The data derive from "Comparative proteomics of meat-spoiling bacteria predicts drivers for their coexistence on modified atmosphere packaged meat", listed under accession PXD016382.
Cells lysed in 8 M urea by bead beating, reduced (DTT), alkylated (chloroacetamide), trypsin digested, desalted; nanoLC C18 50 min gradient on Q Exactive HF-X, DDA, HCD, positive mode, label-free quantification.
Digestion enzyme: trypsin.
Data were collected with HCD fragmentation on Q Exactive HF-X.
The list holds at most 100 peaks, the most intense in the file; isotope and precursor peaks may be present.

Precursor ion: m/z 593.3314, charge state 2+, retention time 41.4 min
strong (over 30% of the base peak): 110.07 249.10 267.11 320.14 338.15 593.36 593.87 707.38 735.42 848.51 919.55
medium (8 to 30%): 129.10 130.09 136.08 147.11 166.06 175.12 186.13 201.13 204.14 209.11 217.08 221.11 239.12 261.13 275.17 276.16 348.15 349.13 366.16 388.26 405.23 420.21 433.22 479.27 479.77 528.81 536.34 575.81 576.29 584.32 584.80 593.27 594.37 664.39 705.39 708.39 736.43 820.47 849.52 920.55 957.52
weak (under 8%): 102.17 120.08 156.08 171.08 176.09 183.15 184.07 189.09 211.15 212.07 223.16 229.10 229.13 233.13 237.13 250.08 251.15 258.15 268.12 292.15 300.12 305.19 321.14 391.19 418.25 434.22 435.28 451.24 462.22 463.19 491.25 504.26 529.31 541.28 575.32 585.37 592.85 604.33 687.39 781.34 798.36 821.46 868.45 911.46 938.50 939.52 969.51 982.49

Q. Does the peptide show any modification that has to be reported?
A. No, none to report.

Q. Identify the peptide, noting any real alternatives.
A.
1. EHALAQTFLR	99%

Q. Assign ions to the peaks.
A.
| m/z | ion |
|---|---|
| 175.12 | y1 |
| 435.28 | y3 |
| 664.39 | y5 |
| 735.42 | y6 |
| 848.51 | y7 |
| 919.55 | y8 |
| 528.81 | y9++ |
| 267.11 | b2 |
| 338.15 | b3 |
| 451.24 | b4 |
| 418.25 | y3-NH3 |
| 249.10 | b2-H2O |
| 320.14 | b3-H2O |
| 433.22 | b4-H2O |
| 504.26 | b5-H2O |
| 239.12 | a2 |
| 584.32 | precursor-H2O++ |
| 209.11 | internal HA |
| 110.07 | immonium H |
| 120.08 | immonium F |
| 268.12 | b2 13C |
| 529.31 | y9++ 13C |
| 736.43 | y6 13C |
| 920.55 | y8 13C |

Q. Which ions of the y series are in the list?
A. y1, y3, y5, y6, y7, y8 and y9.